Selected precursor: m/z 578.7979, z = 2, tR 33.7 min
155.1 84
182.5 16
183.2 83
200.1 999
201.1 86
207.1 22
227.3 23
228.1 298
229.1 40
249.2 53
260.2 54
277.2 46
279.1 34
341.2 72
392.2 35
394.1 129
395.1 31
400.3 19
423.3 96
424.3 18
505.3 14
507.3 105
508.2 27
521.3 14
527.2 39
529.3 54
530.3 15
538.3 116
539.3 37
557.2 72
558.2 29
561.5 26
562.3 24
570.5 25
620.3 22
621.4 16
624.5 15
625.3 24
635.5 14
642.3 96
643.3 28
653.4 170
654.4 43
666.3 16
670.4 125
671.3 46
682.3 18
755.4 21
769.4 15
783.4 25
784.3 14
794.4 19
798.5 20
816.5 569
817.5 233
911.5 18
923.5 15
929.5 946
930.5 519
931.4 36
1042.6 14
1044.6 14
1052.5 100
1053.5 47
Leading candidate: NIIYDDYLK
Confidence: 99%
Molecular formula: C54H81N11O17; Calculated monoisotopic mass: 1155.5812 Da; Share of listed intensity explained: 69%; Backbone bonds with an ion: 6 of 8; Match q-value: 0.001
Assigned peaks: {"a2": 200.1, "b2": 228.1, "y2": 260.2, "b3": 341.2, "y3": 423.3, "y3 isotope": 424.3, "y4": 538.3, "y4 isotope": 539.3, "y5": 653.4, "y5 isotope": 654.4, "y6-H2O": 798.5, "y6": 816.5, "y6 isotope": 817.5, "y7-H2O": 911.5, "y7": 929.5, "y7 isotope": 930.5}

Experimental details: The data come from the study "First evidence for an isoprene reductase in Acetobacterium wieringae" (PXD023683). Recorded for this sample: organism: enrichment culture (Acetobacterium wieringae and Comamonas sp.); material: cells; medium: H2/bicarbonate minimal medium; treatment: no isoprene; time: 10 days. Cleaved with trypsin. Setup: Orbitrap Fusion Lumos, HCD. Fragment tolerance: 0.5 m/z.